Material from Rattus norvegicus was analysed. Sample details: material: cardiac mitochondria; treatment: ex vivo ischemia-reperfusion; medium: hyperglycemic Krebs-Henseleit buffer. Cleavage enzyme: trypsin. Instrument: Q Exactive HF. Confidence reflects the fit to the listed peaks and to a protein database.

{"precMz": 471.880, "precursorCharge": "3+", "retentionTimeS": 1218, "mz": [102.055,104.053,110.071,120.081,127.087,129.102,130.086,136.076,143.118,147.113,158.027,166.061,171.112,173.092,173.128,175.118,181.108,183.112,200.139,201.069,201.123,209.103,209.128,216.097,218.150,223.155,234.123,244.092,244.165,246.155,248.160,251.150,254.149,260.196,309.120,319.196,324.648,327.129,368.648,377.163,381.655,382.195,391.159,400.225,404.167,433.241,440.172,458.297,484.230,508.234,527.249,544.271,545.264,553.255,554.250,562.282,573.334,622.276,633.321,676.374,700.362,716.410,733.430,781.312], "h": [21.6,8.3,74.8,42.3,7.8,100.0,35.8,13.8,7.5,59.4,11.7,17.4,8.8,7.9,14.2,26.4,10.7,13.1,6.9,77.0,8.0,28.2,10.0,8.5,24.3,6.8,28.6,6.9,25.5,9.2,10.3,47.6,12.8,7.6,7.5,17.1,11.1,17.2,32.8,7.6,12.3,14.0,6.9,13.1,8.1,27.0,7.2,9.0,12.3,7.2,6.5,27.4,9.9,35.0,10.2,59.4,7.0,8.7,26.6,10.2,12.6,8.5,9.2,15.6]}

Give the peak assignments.
147.113 = y1 +K, 218.150 = y2 +A, 319.196 = y3 +T, 433.241 = y4 +N, 562.282 = y5 +E, 633.321 = y6 +A, 251.150 = b2 +IH, 553.255 = b5 +MGN, 781.312 = b6 +C(nem), 391.159 = b6 2+, 129.102 = y1-H2O, 130.086 = y1-NH3, 200.139 = y2-H2O, 201.123 = y2-NH3, 544.271 = y5-H2O, 223.155 = a2, 173.092 = int(TA), 216.097 = int(NT), 244.092 = int(EN), 440.172 = int(HMGN), 102.055 = imm. E, 104.053 = imm. M, 110.071 = imm. H

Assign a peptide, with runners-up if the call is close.
IHMGNC(nem)AENTAK, 0.99

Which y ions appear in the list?
y1, y2, y3, y4, y5 and y6.

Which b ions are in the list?
b2, b5 and b6.

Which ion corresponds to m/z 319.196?
The peak at m/z 319.196 comes from y3, that is, the last 3 residues (TAK), charge 1+.

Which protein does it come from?
Acetyl-CoA acetyltransferase, mitochondrial (Acat1, P17764), residues 188 to 199.